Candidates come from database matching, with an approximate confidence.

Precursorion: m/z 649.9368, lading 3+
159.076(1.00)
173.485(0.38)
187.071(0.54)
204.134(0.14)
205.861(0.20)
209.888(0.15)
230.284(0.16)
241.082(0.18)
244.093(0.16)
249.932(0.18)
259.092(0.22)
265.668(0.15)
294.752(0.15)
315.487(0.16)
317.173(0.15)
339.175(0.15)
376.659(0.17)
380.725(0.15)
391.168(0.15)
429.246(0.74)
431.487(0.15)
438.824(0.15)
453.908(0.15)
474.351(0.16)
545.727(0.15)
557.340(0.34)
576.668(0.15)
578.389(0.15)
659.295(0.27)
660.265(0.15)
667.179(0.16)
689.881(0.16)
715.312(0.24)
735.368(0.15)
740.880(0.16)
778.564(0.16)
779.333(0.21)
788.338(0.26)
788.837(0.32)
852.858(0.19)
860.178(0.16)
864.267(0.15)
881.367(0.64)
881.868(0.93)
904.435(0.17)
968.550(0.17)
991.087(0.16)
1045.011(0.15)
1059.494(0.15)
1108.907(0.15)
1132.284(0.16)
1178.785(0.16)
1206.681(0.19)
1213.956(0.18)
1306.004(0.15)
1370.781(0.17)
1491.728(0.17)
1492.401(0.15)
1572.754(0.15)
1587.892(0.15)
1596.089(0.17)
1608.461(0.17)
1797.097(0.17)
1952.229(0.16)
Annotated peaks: 159.076 is a2 | 187.071 is b2 | 204.134 is y2 | 244.093 is b3 | 429.246 is y4 | 557.340 is y5 | 659.295 is y11 2+ | 779.333 is y13-H2O 2+ | 788.338 is y13 2+ | 788.837 is y13 2+ 13C | 852.858 is y14 2+ | 881.367 is y15 2+ | 881.868 is y15 2+ 13C | 1059.494 is y9
Top hit: DAGEEEEEEEDEKPQGK
P(correct): 0.99
Modified residues: none; Elemental formula: C77H118N20O39; Cleavages seen: 8 of 16; Source protein: SET domain-containing protein (CHLRE_09g393728v5, A0A2K3DEE8); Location: 605-621; Species: Chlamydomonas reinhardtii; Order taken from the database: D1-A2, E9-E12, P14-Q15, G16-K17

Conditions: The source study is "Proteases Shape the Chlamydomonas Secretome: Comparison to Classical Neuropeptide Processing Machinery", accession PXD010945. Derived from Chlamydomonas reinhardtii. Conditions of this sample: material: soluble secretome of mating gametes; extract: SDS-PAGE gel slice, tryptic digest. For digestion, trypsin was used. Spectrometer: Orbitrap Fusion.